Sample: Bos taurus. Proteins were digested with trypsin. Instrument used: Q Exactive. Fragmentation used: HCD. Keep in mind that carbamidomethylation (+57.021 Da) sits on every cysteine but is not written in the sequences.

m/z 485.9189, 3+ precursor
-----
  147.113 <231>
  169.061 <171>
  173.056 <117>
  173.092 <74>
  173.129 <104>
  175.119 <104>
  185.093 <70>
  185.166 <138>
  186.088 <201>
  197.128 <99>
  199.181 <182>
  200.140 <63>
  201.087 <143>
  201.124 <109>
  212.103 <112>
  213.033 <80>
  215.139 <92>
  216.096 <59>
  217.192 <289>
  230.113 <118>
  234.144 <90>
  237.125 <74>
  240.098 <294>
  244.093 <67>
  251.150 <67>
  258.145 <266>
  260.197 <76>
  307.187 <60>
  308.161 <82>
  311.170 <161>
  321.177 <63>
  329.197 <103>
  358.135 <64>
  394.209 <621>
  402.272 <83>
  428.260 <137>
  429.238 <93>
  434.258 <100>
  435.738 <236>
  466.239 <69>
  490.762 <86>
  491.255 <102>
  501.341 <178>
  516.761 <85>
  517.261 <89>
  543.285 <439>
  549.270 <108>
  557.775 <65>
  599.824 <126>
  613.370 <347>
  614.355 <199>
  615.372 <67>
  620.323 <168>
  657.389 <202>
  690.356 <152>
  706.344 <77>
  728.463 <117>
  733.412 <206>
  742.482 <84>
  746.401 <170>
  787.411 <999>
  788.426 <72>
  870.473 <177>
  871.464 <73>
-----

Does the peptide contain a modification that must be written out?
Negative.

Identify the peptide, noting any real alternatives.
EQISQHIADLSSK
Match confidence: 99%

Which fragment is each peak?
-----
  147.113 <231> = y1
  169.061 <171> = none
  173.056 <117> = none
  173.092 <74> = none
  173.129 <104> = none
  175.119 <104> = none
  185.093 <70> = none
  185.166 <138> = none
  186.088 <201> = none
  197.128 <99> = none
  199.181 <182> = none
  200.140 <63> = none
  201.087 <143> = none
  201.124 <109> = none
  212.103 <112> = none
  213.033 <80> = none
  215.139 <92> = none
  216.096 <59> = none
  217.192 <289> = none
  230.113 <118> = a2
  234.144 <90> = y2
  237.125 <74> = none
  240.098 <294> = b2-H2O
  244.093 <67> = none
  251.150 <67> = none
  258.145 <266> = none
  260.197 <76> = none
  307.187 <60> = none
  308.161 <82> = none
  311.170 <161> = none
  321.177 <63> = y3
  329.197 <103> = none
  358.135 <64> = none
  394.209 <621> = none
  402.272 <83> = none
  428.260 <137> = none
  429.238 <93> = none
  434.258 <100> = y4
  435.738 <236> = y8^2
  466.239 <69> = int ISQH
  490.762 <86> = y9-H2O^2
  491.255 <102> = y9-NH3^2
  501.341 <178> = none
  516.761 <85> = none
  517.261 <89> = none
  543.285 <439> = y10^2
  549.270 <108> = none
  557.775 <65> = none
  599.824 <126> = y11^2
  613.370 <347> = none
  614.355 <199> = none
  615.372 <67> = none
  620.323 <168> = y6
  657.389 <202> = none
  690.356 <152> = none
  706.344 <77> = none
  728.463 <117> = none
  733.412 <206> = y7
  742.482 <84> = none
  746.401 <170> = none
  787.411 <999> = none
  788.426 <72> = none
  870.473 <177> = y8
  871.464 <73> = none
-----

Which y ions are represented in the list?
y1, y2, y3, y4, y6, y7, y8, y10 and y11.

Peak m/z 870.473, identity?
m/z: 870.473 | Ion: y8 | Description: the last 8 residues (HIADLSSK), charge 1+

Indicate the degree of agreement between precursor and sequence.
Theoretical m/z = 485.9195, thus error = -1.1 ppm.

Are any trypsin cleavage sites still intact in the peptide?
Zero missed sites.